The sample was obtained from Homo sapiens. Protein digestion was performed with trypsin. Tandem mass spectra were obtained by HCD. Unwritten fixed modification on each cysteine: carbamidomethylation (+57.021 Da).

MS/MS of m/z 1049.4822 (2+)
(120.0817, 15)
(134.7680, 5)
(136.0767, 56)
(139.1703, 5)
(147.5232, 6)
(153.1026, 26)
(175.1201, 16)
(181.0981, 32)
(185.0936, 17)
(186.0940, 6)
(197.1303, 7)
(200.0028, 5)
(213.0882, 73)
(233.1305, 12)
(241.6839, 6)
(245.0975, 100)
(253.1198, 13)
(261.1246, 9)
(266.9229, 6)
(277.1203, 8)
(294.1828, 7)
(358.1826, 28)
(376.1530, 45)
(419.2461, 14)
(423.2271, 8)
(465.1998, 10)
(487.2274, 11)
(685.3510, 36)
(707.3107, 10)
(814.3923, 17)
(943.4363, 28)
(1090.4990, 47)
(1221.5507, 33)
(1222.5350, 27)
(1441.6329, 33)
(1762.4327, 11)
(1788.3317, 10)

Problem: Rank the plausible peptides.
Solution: AVPM[+15.9949]IEGYMFEEHEMIR, 99%

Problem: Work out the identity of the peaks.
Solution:
ion	m/z
imm F	120.0817
imm Y	136.0767
b2-H2O	153.1026
y1	175.1201
internal VP	197.1303
internal PM[+15.9949]	245.0975
internal FE	277.1203
internal PM[+15.9949]I	358.1826
y3	419.2461
internal PM[+15.9949]IE	487.2274
y5	685.3510
internal PM[+15.9949]IEGY	707.3107
y6	814.3923
y7	943.4363
y8	1090.4990
y9	1221.5507
y11	1441.6329

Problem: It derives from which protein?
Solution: Protein unc-45 homolog A (UNC45A, Q9H3U1), residues 776 to 792.